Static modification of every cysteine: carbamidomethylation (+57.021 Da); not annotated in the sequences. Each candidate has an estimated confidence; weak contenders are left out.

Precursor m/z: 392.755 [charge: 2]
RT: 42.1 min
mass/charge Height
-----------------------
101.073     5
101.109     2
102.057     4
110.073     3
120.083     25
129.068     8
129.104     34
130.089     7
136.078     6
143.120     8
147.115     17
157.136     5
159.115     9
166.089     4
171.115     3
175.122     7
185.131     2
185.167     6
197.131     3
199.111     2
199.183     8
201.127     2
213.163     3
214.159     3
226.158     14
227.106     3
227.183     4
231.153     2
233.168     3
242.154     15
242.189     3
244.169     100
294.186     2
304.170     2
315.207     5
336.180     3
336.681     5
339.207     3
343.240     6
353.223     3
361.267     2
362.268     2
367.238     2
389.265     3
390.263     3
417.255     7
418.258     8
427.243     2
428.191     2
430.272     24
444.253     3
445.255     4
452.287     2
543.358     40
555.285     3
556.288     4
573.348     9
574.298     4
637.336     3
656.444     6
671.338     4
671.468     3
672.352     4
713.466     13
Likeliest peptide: AGILSVPK, probability 99%
Modifications: none
Explained intensity: 61%
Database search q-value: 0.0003
From protein: Amino acid ABC transporter permease (glnM, A0A1D2LU45)
Position in protein: 106-113
Protein's organism: Brochothrix thermosphacta
Fragment assignments: 101.073 (a2); 101.109 (imm K); 129.068 (b2); 129.104 (y1-H2O); 130.089 (y1-NH3); 143.120 (internal GI-CO); 147.115 (y1); 171.115 (internal GI); 197.131 (internal VP); 201.127 (internal LS); 214.159 (a3); 226.158 (y2-H2O); 242.154 (b3); 244.169 (y2); 343.240 (y3); 430.272 (y4); 543.358 (y5); 656.444 (y6); 713.466 (y7)

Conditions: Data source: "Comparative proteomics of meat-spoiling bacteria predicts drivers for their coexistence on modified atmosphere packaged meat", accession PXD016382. Conditions of this sample: material: bacterial cells; medium: meat simulation medium; time: exponential growth phase. Peptides were generated by digestion with trypsin. These are HCD spectra acquired on Q Exactive HF-X.